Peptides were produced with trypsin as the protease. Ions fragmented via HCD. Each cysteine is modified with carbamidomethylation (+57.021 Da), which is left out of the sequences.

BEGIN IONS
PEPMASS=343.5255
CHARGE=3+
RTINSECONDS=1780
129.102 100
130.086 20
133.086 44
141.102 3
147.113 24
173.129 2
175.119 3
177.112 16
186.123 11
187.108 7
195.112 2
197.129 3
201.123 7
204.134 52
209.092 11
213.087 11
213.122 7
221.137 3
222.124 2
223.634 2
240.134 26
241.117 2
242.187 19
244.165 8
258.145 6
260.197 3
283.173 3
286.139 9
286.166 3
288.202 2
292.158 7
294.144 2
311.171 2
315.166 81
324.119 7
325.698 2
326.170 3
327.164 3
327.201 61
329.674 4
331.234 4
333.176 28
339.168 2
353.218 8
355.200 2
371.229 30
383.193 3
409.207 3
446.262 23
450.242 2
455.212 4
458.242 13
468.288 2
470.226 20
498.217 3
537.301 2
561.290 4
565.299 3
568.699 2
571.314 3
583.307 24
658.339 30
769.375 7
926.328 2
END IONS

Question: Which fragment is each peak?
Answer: [(147.113, "y1"), (204.134, "y2"), (333.176, "y3"), (446.262, "y4"), (223.634, "y4(2+)"), (561.290, "y5"), (658.339, "y6"), (329.674, "y6(2+)"), (458.242, "y8(2+)"), (242.187, "b2"), (371.229, "b3"), (583.307, "b5"), (292.158, "b5(2+)"), (129.102, "y1-18"), (130.086, "y1-17"), (186.123, "y2-18"), (187.108, "y2-17"), (315.166, "y3-18"), (769.375, "y7-18"), (353.218, "b3-18"), (177.112, "b3-18(2+)"), (565.299, "b5-18"), (213.087, "internal PD"), (240.134, "internal KE-18"), (258.145, "internal KE"), (326.170, "internal PDI"), (355.200, "internal KEP"), (455.212, "internal EPDI"), (470.226, "internal KEPD")]

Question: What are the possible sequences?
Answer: {"LKEPDIEGK": "99%"}

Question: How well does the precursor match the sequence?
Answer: Calculated m/z 343.5256 implies an error of -0.3 ppm.

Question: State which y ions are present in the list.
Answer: y1, y2, y3, y4, y5, y6 and y8.